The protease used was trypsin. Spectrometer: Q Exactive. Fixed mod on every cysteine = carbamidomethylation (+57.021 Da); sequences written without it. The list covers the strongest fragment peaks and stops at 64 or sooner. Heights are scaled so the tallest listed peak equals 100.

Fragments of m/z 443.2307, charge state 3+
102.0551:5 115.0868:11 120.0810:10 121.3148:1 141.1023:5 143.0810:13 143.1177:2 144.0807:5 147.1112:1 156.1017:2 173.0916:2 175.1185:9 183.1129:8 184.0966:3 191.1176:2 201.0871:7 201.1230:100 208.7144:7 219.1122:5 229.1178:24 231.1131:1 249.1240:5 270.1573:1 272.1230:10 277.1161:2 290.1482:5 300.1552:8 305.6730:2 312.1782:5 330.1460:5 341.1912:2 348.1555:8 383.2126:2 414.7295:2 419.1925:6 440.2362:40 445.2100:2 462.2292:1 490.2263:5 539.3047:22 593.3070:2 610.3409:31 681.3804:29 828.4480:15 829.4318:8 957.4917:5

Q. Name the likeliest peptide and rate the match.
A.
1. DLAAEFAAVGAHR [0.99]

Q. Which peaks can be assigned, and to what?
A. 102.0551: imm(E) | 115.0868: int AA-CO | 120.0810: imm(F) | 143.0810: int AA | 173.0916: int AE-CO | 175.1185: y(1) | 191.1176: int FA-CO | 201.0871: int AE | 201.1230: a(2) | 219.1122: int FA | 229.1178: b(2) | 249.1240: int EF-CO | 270.1573: y(5)++ | 272.1230: int AAE | 277.1161: int EF | 290.1482: int FAA | 300.1552: b(3) | 305.6730: y(6)++ | 312.1782: y(2) | 330.1460: int AEF-H2O | 341.1912: y(7)++ | 348.1555: int AEF | 383.2126: y(3) | 414.7295: y(8)++ | 419.1925: int AAEF | 440.2362: y(4) | 539.3047: y(5) | 593.3070: y(6)-NH3 | 610.3409: y(6) | 681.3804: y(7) | 828.4480: y(8) | 957.4917: y(9)

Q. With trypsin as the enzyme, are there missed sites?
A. No.